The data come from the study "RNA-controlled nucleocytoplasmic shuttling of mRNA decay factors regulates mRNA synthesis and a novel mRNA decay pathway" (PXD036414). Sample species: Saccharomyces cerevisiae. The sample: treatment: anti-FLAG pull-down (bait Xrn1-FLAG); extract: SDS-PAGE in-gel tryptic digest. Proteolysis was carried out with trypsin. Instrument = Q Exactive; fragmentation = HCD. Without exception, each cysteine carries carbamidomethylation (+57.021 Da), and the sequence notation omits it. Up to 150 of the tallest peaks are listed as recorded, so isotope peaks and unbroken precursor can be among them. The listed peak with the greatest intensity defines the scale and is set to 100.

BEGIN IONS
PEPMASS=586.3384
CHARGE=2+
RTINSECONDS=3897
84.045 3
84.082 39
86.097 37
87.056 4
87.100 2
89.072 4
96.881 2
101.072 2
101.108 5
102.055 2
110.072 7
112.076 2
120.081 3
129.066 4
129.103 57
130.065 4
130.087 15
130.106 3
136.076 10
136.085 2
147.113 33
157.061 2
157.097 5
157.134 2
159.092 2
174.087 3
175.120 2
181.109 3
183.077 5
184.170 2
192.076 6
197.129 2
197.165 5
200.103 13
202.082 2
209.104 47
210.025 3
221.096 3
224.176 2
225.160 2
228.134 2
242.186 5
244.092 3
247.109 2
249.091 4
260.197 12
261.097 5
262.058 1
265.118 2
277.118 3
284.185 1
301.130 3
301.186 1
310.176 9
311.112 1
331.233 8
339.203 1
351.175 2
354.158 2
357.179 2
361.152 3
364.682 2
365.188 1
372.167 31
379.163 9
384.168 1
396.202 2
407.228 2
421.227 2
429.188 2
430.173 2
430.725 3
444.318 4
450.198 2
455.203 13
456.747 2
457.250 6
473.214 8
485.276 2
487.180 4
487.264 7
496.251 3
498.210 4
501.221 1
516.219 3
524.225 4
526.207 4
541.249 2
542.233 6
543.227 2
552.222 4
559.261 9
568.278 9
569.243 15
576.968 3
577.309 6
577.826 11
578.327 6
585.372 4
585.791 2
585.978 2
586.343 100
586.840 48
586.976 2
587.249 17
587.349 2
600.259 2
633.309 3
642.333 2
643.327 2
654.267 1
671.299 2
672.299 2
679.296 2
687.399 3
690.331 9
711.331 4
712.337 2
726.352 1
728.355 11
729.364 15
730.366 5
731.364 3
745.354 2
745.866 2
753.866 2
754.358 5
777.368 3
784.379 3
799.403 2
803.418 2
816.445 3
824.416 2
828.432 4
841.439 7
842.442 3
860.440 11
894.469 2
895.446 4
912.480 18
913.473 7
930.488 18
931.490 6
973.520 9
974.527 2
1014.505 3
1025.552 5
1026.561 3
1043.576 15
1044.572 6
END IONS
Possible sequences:
- KLNENEIAIK (prob. 0.99)
Elemental formula: C51H90N14O17
Calculated mass: 1170.6608 Da
Explained intensity: 37%
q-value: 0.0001
Protein match: Anaphase-promoting complex subunit CDC16 (CDC16, P09798)
Location: 686-695
Species: Saccharomyces cerevisiae
Annotation: imm. E-H2O (84.045); imm. K-NH3 (84.082); imm. L/I (86.097); imm. N (87.056); imm. L/I iso1 (87.100); a_1 (101.108); imm. E (102.055); y_1-H2O (129.103); y_1-NH3 (130.087); y_1-H2O iso1 (130.106); y_1 (147.113); b_2-H2O (224.176); b_2-NH3 (225.160); b_2 (242.186); y_2 (260.197); y_3 (331.233); b_3-NH3 (339.203); internal LNE (357.179); b_6 2+ (364.682); b_6 2+ iso1 (365.188); b_7 2+ (421.227); y_4 (444.318); b_8 2+ (456.747); b_4 (485.276); internal NENE (487.180); p-NH3 2+ (577.826); p-NH3 2+ iso1 (578.327); y_6 (687.399); b_6-NH3 (711.331); b_6-NH3 iso1 (712.337); b_6 (728.355); y_7 (816.445); b_7-NH3 (824.416); b_7 (841.439); b_7 iso1 (842.442); b_8-H2O (894.469); b_8-NH3 (895.446); b_8 (912.480); y_8 (930.488); y_8 iso1 (931.490); b_9 (1025.552); b_9 iso1 (1026.561); y_9 (1043.576); y_9 iso1 (1044.572)